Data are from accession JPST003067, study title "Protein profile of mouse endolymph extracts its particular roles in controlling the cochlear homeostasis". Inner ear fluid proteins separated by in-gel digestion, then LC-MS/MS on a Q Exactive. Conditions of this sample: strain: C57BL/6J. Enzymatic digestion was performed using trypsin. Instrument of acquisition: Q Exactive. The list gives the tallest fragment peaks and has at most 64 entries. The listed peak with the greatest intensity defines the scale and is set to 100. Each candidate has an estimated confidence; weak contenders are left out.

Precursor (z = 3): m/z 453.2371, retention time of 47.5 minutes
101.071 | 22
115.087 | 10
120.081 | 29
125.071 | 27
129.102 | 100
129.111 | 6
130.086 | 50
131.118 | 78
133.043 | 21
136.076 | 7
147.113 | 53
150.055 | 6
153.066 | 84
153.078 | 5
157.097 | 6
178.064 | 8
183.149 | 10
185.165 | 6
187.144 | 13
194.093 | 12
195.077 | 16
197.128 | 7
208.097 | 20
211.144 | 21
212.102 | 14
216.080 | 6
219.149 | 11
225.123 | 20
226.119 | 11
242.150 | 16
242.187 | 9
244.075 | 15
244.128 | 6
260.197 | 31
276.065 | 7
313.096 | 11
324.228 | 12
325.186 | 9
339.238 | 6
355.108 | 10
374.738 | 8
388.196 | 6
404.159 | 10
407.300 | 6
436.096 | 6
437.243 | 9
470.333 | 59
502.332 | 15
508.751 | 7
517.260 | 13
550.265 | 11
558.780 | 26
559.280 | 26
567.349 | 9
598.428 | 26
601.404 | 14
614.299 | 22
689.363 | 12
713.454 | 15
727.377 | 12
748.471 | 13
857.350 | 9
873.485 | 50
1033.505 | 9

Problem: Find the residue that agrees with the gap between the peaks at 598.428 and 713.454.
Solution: Delta = 115.026; match: aspartate (D) (residue mass 115.027).

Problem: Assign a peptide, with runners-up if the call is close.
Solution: LQT[Dehydrated]C[Carbamidomethyl]C[Carbamidomethyl]DKPLLK
Probability: 90%
Also possible: none in contention

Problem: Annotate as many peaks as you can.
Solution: Imm-Q at 101.07 | y1-H2O at 129.10 | y1-NH3 at 130.09 | Imm-C(cam) at 133.04 | y1 at 147.11 | y3++ at 187.14 | b2-NH3 at 225.12 | b2 at 242.15 | y2-H2O at 242.19 | y2 at 260.20 | int PLL at 324.23 | b3 at 325.19 | int KPL at 339.24 | int C[Carbamidomethyl]DK at 404.16 | int C[Carbamidomethyl]C[Carbamidomethyl]D at 436.10 | y7++ at 437.24 | y4 at 470.33 | y8-NH3++ at 508.75 | y8++ at 517.26 | y9-NH3++ at 550.27 | y9++ at 558.78 | y9++ 13C at 559.28 | y5 at 598.43 | y10-NH3++ at 614.30 | y6 at 713.45 | y7 at 873.49

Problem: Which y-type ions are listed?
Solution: y1, y2, y3, y4, y5, y6, y7, y8 and y9.